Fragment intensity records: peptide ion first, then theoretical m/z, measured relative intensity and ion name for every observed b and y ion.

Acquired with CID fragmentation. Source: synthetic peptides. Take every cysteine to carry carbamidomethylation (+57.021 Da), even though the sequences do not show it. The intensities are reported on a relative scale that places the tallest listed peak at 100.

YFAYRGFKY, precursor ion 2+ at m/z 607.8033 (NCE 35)
182.081;2 [y1],
310.176;13 [y2],
311.139;52 [b2],
382.176;14 [b3],
453.219;25 [b7(2+)],
514.266;5 [y4],
517.266;36 [b8(2+)],
526.272;85 [y8(2+)],
670.367;10 [y5],
701.341;11 [b5],
758.362;5 [b6],
833.430;26 [y6],
904.468;100 [y7],
905.430;97 [b7],
1033.525;17 [b8],
1051.536;9 [y8]

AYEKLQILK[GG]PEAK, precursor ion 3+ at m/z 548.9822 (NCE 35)
218.150;15 [y2],
235.108;15 [b2],
303.168;2 [b5(2+)],
343.695;4 [y5(2+)],
364.150;2 [b3],
367.198;5 [b6(2+)],
400.237;20 [y6(2+)],
423.740;7 [b7(2+)],
444.245;62 [y4],
456.779;9 [y7(2+)],
480.282;6 [b8(2+)],
492.245;4 [b4],
520.809;6 [y8(2+)],
577.351;3 [y9(2+)],
601.351;30 [b9(2+)],
605.329;3 [b5],
641.398;19 [y10(2+)],
686.383;38 [y5],
705.919;100 [y11(2+)],
714.398;23 [b11(2+)],
733.388;19 [b6],
749.917;4 [b12(2+)],
787.451;20 [y12(2+)],
799.467;17 [y6],
846.472;26 [b7],
912.551;5 [y7],
959.556;12 [b8]

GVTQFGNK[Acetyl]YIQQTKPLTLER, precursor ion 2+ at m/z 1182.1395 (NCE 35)
417.246;3 [y3],
518.293;6 [y4],
533.272;1 [b5],
631.377;2 [y5],
704.336;1 [b7],
728.430;100 [y6],
830.475;2 [y13(2+)],
856.525;23 [y7],
874.442;6 [b8],
887.497;3 [y14(2+)],
916.007;10 [y15(2+)],
957.573;22 [y8],
989.541;12 [y16(2+)],
1037.505;5 [b9],
1053.571;6 [y17(2+)],
1085.631;21 [y9],
1095.084;4 [b19(2+)],
1104.095;23 [y18(2+)],
1150.589;12 [b10],
1153.629;2 [y19(2+)],
1213.690;37 [y10],
1278.648;6 [b11],
1326.774;28 [y11],
1406.706;7 [b12],
1489.837;35 [y12],
1507.754;8 [b13],
1635.849;14 [b14],
1659.943;8 [y13],
1732.902;1 [b15],
1773.986;4 [y14],
1831.007;10 [y15],
1845.986;3 [b16],
1947.033;2 [b17],
1978.076;4 [y16]

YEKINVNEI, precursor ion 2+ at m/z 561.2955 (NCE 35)
261.145;7 [y2],
293.113;26 [b2],
375.187;23 [y3],
421.208;10 [b3],
431.227;9 [b7(2+)],
474.256;11 [y4],
479.764;5 [y8(2+)],
495.748;100 [b8(2+)],
534.292;19 [b4],
588.299;13 [y5],
648.335;15 [b5],
701.383;10 [y6],
747.404;46 [b6],
829.478;37 [y7],
861.446;22 [b7],
958.520;3 [y8],
990.489;26 [b8]

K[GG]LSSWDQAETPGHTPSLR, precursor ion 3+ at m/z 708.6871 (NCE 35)
288.203;2 [y2],
355.701;2 [y6(2+)],
356.229;17 [b2],
358.690;1 [b5(2+)],
375.235;2 [y3],
432.738;11 [y8(2+)],
443.261;7 [b3],
472.288;14 [y4],
480.233;1 [b7(2+)],
483.262;15 [y9(2+)],
530.293;2 [b4],
547.783;1 [y10(2+)],
573.336;11 [y5],
580.273;2 [b9(2+)],
583.302;4 [y11(2+)],
630.796;6 [b10(2+)],
647.331;6 [y12(2+)],
679.323;2 [b11(2+)],
716.373;2 [b5],
767.416;5 [y7],
776.363;4 [b13(2+)],
797.884;7 [y14(2+)],
826.887;3 [b14(2+)],
831.400;6 [b6],
841.400;20 [y15(2+)],
864.469;27 [y8],
884.916;100 [y16(2+)],
918.929;1 [b16(2+)],
941.458;11 [y17(2+)],
959.458;3 [b7],
965.516;7 [y9],
975.471;2 [b17(2+)],
1030.495;2 [b8],
1094.559;2 [y10],
1159.538;6 [b9],
1165.596;2 [y11],
1260.585;4 [b10]

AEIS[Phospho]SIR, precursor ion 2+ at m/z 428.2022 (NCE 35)
175.119;11 [y1],
201.087;57 [b2],
288.203;5 [y2],
314.171;18 [b3],
328.162;13 [y5(2+)],
392.684;5 [y6(2+)],
542.233;45 [y4],
655.317;100 [y5],
681.286;2 [b6]

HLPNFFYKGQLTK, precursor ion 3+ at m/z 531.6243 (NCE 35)
251.150;17 [b2],
419.245;2 [y7(2+)],
462.246;2 [b4],
492.779;2 [y8(2+)],
546.325;7 [y5],
609.314;6 [b5],
623.335;1 [y10(2+)],
671.861;100 [y11(2+)],
673.356;15 [b11(2+)],
674.420;6 [y6],
723.880;1 [b12(2+)],
728.403;16 [y12(2+)],
756.383;4 [b6],
837.483;5 [y7],
919.446;4 [b7],
984.551;1 [y8]

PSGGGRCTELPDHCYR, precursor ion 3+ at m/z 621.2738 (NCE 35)
185.092;3 [b2],
318.140;17 [y4(2+)],
338.182;4 [y2],
375.653;4 [y5(2+)],
387.172;2 [b8(2+)],
424.179;41 [y6(2+)],
451.693;26 [b9(2+)],
480.721;69 [y7(2+)],
498.213;13 [y3],
508.235;29 [b10(2+)],
512.258;2 [b6],
545.243;2 [y8(2+)],
556.761;24 [b11(2+)],
614.275;10 [b12(2+)],
635.272;40 [y4],
672.288;1 [b7],
675.782;1 [y10(2+)],
682.804;3 [b13(2+)],
750.299;12 [y5],
753.832;2 [y11(2+)],
762.820;3 [b14(2+)],
773.336;2 [b8],
782.343;5 [y12(2+)],
810.854;8 [y13(2+)],
839.365;86 [y14(2+)],
844.351;10 [b15(2+)],
847.352;73 [y6],
882.881;100 [y15(2+)],
902.378;44 [b9],
960.436;5 [y7],
1015.463;28 [b10],
1112.515;6 [b11],
1227.542;3 [b12]

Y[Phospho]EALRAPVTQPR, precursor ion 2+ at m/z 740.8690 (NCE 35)
272.172;22 [y2],
373.080;9 [b2],
384.722;1 [y7(2+)],
400.230;8 [y3],
441.199;1 [b7(2+)],
444.117;10 [b3],
462.772;31 [y8(2+)],
490.734;1 [b8(2+)],
501.278;24 [y4],
519.314;26 [y9(2+)],
541.258;2 [b9(2+)],
554.833;100 [y10(2+)],
557.201;3 [b4],
600.346;4 [y5],
605.287;2 [b10(2+)],
619.354;7 [y11(2+)],
653.813;4 [b11(2+)],
697.399;92 [y6],
713.302;60 [b5],
768.436;68 [y7],
784.339;44 [b6],
881.392;2 [b7],
980.460;30 [b8],
1037.621;4 [y9],
1081.508;3 [b9],
1209.566;27 [b10],
1306.619;2 [b11]